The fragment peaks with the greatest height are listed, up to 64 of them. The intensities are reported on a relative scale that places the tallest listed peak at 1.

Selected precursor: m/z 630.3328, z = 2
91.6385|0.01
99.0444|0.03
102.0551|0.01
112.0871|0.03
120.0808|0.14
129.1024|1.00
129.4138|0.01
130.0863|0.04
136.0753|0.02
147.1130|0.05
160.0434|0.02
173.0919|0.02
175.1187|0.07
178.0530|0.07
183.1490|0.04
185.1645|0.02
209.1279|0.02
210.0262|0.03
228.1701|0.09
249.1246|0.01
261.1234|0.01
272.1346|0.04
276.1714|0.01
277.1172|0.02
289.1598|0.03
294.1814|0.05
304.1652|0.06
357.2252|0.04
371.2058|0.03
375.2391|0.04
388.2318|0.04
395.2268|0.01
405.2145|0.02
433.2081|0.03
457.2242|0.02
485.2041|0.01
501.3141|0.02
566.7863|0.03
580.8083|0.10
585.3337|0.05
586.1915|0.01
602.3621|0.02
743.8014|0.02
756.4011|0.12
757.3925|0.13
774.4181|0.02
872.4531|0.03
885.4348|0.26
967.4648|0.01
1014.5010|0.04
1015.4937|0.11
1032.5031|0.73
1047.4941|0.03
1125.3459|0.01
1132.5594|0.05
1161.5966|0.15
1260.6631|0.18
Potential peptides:
1. VKNNAQTEEVK (confidence 99%)
Modified residues: none | Formula: C52H90N16O20 | Calculated monoisotopic mass: 1258.6517 Da | Precursor error: -0.5 ppm | Protein: Ancillary SecYEG translocon subunit/Cell division coordinator CpoB TPR domain-containing protein (BKM63_12280, A0A1J7BRK3) | Species: Flavobacterium johnsoniae | Cleavage: one end was not made by the enzyme | Stretches of unproven order: N3-T7
Identified fragments: 102.06 (immonium E), 129.10 (y(1)-18), 130.09 (y(1)-17), 147.11 (y(1)), 228.17 (b(2)), 580.81 (y(10)(2+)), 756.40 (b(7)), 885.43 (b(8)), 1014.50 (b(9)), 1032.50 (y(9))

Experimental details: Sample from Flavobacterium johnsoniae. Experimental condition: strain: CJ1827 (streptomycin-resistant derivative of ATCC 17061); material: cell lysate; medium: Casitone Yeast Extract (CYE); extract: anti-GFP co-immunoprecipitation after DSSO cross-linking. The digest was prepared with trypsin. Data acquired on Q Exactive Plus. The software merged each recognised isotope cluster into one peak at charge 1.